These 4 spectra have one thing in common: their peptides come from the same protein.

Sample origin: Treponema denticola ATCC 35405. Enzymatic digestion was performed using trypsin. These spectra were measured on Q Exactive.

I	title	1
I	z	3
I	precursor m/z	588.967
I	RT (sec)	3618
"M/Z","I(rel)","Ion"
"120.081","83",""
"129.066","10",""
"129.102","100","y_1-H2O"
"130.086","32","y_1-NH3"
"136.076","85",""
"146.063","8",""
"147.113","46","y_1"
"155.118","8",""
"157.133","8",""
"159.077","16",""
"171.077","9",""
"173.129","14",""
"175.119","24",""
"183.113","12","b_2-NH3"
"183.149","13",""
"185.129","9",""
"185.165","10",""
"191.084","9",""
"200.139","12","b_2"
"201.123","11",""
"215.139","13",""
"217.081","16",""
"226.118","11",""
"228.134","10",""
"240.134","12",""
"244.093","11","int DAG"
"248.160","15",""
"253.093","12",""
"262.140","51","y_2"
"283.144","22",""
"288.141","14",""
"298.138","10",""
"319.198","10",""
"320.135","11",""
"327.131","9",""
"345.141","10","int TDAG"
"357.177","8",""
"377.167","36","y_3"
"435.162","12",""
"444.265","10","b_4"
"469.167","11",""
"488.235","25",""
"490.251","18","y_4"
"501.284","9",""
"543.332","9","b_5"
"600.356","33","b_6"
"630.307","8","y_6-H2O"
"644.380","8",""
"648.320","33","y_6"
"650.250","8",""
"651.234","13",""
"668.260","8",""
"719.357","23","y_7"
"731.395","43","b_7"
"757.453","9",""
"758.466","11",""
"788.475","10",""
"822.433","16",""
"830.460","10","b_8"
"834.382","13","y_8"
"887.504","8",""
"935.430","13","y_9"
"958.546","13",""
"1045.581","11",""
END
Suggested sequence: KALMVGMVTDAGTIDDK
Match confidence: 0.99

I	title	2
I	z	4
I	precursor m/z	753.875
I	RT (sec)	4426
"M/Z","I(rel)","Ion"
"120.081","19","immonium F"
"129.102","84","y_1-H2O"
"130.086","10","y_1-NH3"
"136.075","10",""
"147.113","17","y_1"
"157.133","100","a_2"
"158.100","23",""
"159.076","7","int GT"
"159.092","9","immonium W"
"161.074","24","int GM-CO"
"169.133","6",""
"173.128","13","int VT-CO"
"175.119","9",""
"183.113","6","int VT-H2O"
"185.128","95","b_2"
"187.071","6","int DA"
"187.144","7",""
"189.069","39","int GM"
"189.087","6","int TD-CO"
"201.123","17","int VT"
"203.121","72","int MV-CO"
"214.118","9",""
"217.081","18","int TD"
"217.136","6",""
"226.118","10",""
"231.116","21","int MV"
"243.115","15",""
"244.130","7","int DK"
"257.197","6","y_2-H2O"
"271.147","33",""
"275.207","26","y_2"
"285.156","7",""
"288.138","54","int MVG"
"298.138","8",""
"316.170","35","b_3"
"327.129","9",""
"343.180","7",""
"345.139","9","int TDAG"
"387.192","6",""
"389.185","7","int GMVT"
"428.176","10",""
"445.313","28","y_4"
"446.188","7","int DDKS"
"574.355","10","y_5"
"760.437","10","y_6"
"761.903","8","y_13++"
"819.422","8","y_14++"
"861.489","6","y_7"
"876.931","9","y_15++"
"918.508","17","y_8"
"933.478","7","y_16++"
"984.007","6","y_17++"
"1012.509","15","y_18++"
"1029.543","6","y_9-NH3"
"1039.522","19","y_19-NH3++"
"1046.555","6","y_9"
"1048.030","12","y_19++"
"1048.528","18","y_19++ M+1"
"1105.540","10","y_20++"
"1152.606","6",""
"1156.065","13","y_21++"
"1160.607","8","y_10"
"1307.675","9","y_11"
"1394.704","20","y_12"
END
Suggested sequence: ALMVGMVTDAGTIDDKSFNQGTWEGIKK
Match confidence: 0.99

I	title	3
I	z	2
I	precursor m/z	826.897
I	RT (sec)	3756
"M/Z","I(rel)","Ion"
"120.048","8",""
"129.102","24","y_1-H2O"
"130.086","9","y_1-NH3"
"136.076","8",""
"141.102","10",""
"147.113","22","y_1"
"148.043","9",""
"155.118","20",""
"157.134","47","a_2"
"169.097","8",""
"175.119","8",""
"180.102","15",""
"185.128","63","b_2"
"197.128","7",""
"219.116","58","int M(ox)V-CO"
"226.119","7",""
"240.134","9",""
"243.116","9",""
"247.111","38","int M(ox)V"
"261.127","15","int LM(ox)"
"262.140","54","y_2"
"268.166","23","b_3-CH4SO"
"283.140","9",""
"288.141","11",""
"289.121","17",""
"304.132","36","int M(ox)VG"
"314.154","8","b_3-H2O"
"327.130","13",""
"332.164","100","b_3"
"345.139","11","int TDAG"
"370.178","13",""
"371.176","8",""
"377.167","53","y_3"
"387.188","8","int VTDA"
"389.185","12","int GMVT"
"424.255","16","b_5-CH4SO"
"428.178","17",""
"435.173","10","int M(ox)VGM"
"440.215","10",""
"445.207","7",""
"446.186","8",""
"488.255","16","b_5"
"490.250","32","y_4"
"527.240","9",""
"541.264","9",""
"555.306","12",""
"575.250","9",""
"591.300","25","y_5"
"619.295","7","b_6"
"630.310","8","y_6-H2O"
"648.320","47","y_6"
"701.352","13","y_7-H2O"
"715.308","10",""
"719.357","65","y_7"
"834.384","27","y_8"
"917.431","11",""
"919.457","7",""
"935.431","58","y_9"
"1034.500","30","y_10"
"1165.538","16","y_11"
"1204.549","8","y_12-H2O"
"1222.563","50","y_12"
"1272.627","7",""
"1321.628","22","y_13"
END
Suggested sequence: ALM(ox)VGMVTDAGTIDDK
Match confidence: 0.99

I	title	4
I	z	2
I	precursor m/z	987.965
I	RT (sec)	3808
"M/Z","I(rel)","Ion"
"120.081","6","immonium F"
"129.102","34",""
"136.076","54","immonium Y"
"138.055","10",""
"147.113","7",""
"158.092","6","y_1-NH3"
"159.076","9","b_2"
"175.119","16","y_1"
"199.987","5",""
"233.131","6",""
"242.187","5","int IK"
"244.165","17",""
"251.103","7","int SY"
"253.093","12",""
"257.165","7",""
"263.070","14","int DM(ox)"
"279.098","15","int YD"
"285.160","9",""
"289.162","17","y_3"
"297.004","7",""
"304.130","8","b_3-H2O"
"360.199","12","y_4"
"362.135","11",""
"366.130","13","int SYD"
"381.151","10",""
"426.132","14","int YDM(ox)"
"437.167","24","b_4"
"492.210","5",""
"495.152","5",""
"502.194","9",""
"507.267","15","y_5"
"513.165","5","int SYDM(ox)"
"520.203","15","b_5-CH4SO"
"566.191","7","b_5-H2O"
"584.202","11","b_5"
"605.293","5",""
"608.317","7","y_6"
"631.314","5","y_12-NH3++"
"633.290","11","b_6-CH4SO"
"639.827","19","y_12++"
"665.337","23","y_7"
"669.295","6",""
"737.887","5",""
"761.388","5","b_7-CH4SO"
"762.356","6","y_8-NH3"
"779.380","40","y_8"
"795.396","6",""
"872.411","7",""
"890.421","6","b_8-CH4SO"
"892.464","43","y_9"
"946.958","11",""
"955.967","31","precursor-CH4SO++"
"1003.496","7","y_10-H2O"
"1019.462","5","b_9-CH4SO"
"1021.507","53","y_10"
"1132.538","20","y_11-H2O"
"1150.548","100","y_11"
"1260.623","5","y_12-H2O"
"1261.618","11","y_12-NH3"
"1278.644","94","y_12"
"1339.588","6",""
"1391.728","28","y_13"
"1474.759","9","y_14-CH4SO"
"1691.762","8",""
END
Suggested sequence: ASYDM(ox)IKEELNGTFAGGR
Match confidence: 0.99

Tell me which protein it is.
Membrane lipoprotein TmpC, putative (TDE_1950, Q73LB5).

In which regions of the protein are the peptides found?
KALMVGMVTDAGTIDDK (28-44), ALMVGMVTDAGTIDDK (29-44), ALMVGMVTDAGTIDDKSFNQGTWEGIKK (29-56), ASYDMIKEELNGTFAGGR (289-306).

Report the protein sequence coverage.
Covered: 47 of 357 residues = 13%.